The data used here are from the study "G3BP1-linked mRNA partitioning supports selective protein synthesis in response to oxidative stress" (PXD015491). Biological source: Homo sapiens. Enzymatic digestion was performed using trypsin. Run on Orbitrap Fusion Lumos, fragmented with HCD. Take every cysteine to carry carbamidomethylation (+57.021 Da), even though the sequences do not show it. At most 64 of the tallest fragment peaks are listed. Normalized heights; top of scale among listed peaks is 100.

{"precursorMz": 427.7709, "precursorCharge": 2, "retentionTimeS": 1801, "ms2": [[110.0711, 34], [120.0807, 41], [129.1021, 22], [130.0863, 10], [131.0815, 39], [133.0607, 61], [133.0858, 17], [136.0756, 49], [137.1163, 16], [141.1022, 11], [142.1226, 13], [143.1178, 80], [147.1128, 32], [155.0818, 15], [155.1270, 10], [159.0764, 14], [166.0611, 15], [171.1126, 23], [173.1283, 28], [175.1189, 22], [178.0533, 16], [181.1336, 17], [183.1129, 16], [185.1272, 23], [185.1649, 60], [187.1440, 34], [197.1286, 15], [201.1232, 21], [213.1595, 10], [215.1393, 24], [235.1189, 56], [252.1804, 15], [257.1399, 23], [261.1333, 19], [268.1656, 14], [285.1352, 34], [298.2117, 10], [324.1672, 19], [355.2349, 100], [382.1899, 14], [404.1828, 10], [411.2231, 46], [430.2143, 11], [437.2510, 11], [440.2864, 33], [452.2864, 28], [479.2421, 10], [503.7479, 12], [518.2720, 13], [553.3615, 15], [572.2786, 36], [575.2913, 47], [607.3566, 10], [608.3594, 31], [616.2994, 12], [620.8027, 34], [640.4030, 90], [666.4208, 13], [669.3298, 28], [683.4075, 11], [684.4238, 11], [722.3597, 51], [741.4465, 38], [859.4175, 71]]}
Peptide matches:
- LTSLAALR[Label:13C(6)15N(4)]: 99%
Calculated mass: 853.5261 Da; Precursor error: +1.4 ppm; Cleavages seen: 5 of 7; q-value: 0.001; Protein: Unconventional myosin-Vc (MYO5C, Q9NQX4); Organism: Homo sapiens; Neutral mass: 853.527 Da
Marked peaks:
m/z 185.1272: y1
m/z 187.1440: a2
m/z 197.1286: b2-H2O
m/z 215.1393: b2
m/z 298.2117: y2
m/z 440.2864: y4
m/z 640.4030: y6
m/z 741.4465: y7